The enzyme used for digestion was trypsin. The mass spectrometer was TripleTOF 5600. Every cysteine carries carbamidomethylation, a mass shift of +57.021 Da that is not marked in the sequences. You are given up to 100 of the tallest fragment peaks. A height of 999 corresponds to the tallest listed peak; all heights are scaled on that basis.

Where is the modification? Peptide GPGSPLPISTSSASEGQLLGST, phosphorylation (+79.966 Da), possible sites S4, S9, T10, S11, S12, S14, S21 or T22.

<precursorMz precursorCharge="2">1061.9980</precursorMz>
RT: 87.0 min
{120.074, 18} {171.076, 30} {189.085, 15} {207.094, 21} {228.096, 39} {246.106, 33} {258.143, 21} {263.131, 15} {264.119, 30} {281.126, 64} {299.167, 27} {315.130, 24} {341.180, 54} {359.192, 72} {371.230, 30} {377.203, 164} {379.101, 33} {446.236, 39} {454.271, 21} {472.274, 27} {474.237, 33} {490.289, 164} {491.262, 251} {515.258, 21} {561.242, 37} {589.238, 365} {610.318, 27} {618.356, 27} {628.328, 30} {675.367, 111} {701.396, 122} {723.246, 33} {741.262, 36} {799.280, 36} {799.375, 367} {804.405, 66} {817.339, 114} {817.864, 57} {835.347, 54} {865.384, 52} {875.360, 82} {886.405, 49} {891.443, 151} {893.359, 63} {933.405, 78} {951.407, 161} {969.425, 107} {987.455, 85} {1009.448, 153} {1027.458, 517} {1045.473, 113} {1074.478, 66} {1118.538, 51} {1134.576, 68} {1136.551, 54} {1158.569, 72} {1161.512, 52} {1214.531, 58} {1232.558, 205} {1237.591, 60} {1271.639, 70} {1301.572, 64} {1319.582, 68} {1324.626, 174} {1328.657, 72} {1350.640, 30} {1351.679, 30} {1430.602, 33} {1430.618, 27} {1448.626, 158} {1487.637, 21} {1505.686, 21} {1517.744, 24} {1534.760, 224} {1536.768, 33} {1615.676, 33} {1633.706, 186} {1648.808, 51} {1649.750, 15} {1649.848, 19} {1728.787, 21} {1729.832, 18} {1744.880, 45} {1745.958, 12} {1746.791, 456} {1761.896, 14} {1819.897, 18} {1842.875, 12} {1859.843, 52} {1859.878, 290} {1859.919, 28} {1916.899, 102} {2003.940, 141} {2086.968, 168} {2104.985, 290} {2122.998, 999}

The ion evidence from b6 at 589.238, b8 at 799.375 and y16 at 1534.760 matches a modified S4 and not a modification on S9. Modification at S4 explains b6 at 589.238, b8 at 799.375 and y16 at 1534.760; modification at T10 does not. It is S4, and not S11, that fits b6 at 589.238, b8 at 799.375 and y16 at 1534.760. Localized to S4: GPGS[+79.9663]PLPISTSSASEGQLLGST.

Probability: 0.99
Labelled peaks: 207.09 [y2]; 264.12 [y3]; 377.20 [y4]; 490.29 [y5]; 675.37 [y7]; 804.41 [y8]; 891.44 [y9]; 1136.55 [y12]; 1237.59 [y13]; 1324.63 [y14]; 1534.76 [y16]; 1744.88 [y18]; 379.10 [b4]; 589.24 [b6]; 799.38 [b8]; 886.41 [b9]; 987.46 [b10]; 1074.48 [b11]; 1161.51 [b12]; 1232.56 [b13]; 1319.58 [b14]; 1448.63 [b15]; 1633.71 [b17]; 1746.79 [b18]; 1859.88 [b19]; 1916.90 [b20]; 2003.94 [b21]; 189.09 [y2-H2O]; 246.11 [y3-H2O]; 359.19 [y4-H2O]; 472.27 [y5-H2O]; 1118.54 [y12-H2O]; 1517.74 [y16-NH3]; 281.13 [b4-H3PO4]; 491.26 [b6-H3PO4]; 701.40 [b8-H3PO4]; 1134.58 [b13-H3PO4]; 1214.53 [b13-H2O]; 1301.57 [b14-H2O]; 1350.64 [b15-H3PO4]; 1430.62 [b15-H2O]; 1487.64 [b16-H2O]; 1648.81 [b18-H3PO4]; 1728.79 [b18-H2O]; 1761.90 [b19-H3PO4]; 561.24 [a6]; 2123.00 [precursor]; 258.14 [internal LGS]; 315.13 [internal EGQ]; 371.23 [internal LLGS]